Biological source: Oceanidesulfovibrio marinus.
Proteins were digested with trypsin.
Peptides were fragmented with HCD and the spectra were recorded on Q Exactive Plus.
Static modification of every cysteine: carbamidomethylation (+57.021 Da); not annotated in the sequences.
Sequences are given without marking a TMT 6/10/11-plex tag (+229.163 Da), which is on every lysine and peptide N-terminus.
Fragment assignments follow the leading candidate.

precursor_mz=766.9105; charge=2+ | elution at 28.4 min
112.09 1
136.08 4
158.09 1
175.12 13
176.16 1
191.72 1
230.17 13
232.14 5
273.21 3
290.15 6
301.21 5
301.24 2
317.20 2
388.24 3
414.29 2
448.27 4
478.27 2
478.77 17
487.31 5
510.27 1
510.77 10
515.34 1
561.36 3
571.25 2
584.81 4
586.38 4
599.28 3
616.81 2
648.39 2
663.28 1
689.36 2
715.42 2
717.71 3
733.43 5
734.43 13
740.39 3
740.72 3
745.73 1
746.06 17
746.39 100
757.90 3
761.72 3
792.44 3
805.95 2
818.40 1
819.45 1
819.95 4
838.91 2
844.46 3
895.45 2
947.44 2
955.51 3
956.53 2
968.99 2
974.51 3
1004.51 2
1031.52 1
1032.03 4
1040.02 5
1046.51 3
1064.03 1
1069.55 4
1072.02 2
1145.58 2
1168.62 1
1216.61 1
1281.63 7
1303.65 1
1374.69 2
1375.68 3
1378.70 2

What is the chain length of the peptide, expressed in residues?
12 amino acid residues.

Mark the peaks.
immonium R-NH3 (112.09) | y1-NH3 (158.09) | y1 (175.12) | tag ion (230.17) | y2 (232.14) | b1 (317.20) | b2 (388.24) | b3 (487.31) | b4 (586.38) | y6 (689.36) | b5 (715.42) | precursor-H2O(2+) (757.90) | y7 (818.40) | b6 (844.46) | y8 (947.44) | y9 (1046.51) | y10 (1145.58) | y11 (1216.61)

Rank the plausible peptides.
SAVVEELQSEGR - confident
Probable co-eluting peptide: AFISSGYNPDKPM[Oxidation]EDR [z=3] - y2 (290.15) | b2 (448.27) | b3 (561.36) | b4 (648.39) | y5 (663.28) | b6 (792.44) | b7 (955.51) | b8 (1069.55) | b10 (1281.63)